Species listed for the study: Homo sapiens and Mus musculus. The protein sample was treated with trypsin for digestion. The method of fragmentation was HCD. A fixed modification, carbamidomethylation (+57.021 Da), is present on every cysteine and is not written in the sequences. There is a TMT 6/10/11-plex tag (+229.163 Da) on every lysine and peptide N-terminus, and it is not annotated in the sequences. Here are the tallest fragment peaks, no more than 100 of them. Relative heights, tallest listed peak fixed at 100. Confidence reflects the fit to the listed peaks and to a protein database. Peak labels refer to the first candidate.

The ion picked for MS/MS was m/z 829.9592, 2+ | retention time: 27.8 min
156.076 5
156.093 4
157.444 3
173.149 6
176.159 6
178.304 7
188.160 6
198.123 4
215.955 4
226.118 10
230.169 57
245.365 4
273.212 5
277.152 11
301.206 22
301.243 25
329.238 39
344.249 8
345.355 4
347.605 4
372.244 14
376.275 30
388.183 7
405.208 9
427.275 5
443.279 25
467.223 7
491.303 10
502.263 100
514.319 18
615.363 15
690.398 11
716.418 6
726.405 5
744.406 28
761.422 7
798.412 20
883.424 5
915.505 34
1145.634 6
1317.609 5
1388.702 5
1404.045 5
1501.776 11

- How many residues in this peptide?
  14 residues in total.

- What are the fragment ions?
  [(376.275, "y1 +K"), (491.303, "y2 +D"), (690.398, "y5 +GAA"), (761.422, "y6 +A"), (915.505, "y8 +PG"), (301.206, "b1 +A"), (372.244, "b2 +A"), (443.279, "b3 +A"), (514.319, "b4 +A"), (615.363, "b5 +T"), (744.406, "b6 +E"), (726.405, "b6-H2O"), (273.212, "a1"), (344.249, "a2"), (226.118, "int PGA"), (230.169, "tag ion")]

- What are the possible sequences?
  AAAATEPGAGAADK
Confidence in the match: 99%

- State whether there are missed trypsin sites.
  Zero missed sites.

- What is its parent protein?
  Myristoylated alanine-rich C-kinase substrate (Marcks, P26645, Mus musculus), residues 88 to 101.